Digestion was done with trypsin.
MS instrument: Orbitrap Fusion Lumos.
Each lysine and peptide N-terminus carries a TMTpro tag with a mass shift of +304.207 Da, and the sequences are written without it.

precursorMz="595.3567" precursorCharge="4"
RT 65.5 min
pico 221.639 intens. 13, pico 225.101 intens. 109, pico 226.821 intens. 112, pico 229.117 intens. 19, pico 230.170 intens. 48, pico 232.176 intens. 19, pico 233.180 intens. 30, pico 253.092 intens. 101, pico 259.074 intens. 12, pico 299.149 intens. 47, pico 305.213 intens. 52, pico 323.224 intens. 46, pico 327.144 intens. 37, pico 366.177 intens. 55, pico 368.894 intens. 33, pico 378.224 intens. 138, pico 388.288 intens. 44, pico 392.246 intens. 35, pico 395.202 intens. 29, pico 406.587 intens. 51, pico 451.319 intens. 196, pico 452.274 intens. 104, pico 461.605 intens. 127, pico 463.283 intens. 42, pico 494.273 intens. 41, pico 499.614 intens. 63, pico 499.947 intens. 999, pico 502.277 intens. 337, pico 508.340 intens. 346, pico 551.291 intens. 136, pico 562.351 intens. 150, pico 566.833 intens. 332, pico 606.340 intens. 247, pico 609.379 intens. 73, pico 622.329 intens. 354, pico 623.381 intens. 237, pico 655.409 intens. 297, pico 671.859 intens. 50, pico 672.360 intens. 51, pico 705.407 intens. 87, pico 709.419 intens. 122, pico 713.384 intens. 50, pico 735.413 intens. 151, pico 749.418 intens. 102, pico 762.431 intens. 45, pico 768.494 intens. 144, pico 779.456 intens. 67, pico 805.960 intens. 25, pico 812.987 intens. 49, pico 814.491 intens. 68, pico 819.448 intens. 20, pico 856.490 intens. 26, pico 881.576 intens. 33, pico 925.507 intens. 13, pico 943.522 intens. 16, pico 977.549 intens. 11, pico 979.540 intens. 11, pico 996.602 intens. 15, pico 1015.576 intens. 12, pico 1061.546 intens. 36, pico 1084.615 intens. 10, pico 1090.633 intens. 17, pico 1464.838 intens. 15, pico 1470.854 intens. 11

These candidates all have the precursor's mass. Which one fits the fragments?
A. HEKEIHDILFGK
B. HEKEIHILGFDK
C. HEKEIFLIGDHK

Select A (HEKEIHDILFGK).

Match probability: 0.99
Fragment matches:
451.319: y1
508.340: y2
655.409: y3
768.494: y4
881.576: y5
996.602: y6
221.639: b1++
566.833: b4++
378.224: b4+++
623.381: b5++
461.605: b6+++
749.418: b7++
499.947: b7+++
805.960: b8++
229.117: int. DI
253.092: int. HD
366.177: int. IHD
562.351: int. EK
305.213: whole tag